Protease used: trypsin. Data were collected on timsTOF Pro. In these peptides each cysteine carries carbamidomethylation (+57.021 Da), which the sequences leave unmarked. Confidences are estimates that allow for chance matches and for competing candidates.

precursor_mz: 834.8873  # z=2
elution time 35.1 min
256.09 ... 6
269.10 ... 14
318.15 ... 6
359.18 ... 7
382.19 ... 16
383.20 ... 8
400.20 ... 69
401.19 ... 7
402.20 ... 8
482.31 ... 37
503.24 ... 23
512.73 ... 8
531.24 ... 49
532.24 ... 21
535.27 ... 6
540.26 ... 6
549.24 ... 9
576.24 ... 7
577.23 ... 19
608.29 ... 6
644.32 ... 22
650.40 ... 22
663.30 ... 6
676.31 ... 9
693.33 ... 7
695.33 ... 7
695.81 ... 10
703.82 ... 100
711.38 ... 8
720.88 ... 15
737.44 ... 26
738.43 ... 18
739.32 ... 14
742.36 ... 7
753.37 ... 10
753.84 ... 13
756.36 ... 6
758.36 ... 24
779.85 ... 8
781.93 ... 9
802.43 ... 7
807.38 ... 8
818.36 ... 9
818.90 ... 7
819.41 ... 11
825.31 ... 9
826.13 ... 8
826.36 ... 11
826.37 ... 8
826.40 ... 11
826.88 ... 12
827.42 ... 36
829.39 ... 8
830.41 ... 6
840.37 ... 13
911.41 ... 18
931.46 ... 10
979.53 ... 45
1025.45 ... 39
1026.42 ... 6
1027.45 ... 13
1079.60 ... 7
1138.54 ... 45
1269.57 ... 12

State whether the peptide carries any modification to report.
No reportable modification.

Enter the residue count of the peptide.
The peptide has 14 residues.

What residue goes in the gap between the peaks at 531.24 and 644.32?
The peaks are 113.08 apart, matching leucine or isoleucine (L/I) with residue mass 113.08.

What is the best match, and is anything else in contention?
YVHMLNATMCATTR
How sure: 99%
Alternative assignments: n/a

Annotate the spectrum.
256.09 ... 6 ?
269.10 ... 14 int. HM
318.15 ... 6 ?
359.18 ... 7 ?
382.19 ... 16 b3-18
383.20 ... 8 ?
400.20 ... 69 b3
401.19 ... 7 ?
402.20 ... 8 ?
482.31 ... 37 ?
503.24 ... 23 ?
512.73 ... 8 ?
531.24 ... 49 b4
532.24 ... 21 ?
535.27 ... 6 ?
540.26 ... 6 ?
549.24 ... 9 ?
576.24 ... 7 ?
577.23 ... 19 ?
608.29 ... 6 y5
644.32 ... 22 b5
650.40 ... 22 ?
663.30 ... 6 ?
676.31 ... 9 ?
693.33 ... 7 ?
695.33 ... 7 ?
695.81 ... 10 ?
703.82 ... 100 y12^2
711.38 ... 8 ?
720.88 ... 15 ?
737.44 ... 26 ?
738.43 ... 18 ?
739.32 ... 14 y6
742.36 ... 7 ?
753.37 ... 10 y13^2
753.84 ... 13 ?
756.36 ... 6 ?
758.36 ... 24 b6
779.85 ... 8 ?
781.93 ... 9 ?
802.43 ... 7 ?
807.38 ... 8 ?
818.36 ... 9 ?
818.90 ... 7 ?
819.41 ... 11 ?
825.31 ... 9 ?
826.13 ... 8 ?
826.36 ... 11 ?
826.37 ... 8 parent-17^2
826.40 ... 11 ?
826.88 ... 12 ?
827.42 ... 36 ?
829.39 ... 8 b7
830.41 ... 6 ?
840.37 ... 13 y7
911.41 ... 18 y8
931.46 ... 10 ?
979.53 ... 45 ?
1025.45 ... 39 y9
1026.42 ... 6 ?
1027.45 ... 13 ?
1079.60 ... 7 ?
1138.54 ... 45 y10
1269.57 ... 12 y11

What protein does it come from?
serine--tRNA ligase (EDS130_LOCUS10257, A0A814GAL6, Adineta ricciae), residues 421 to 434; it is shared, with other genes numbering 17.

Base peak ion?
The ion at m/z 703.82 is y12^2, corresponding to the last 12 residues (HMLNATMCATTR), charge 2+.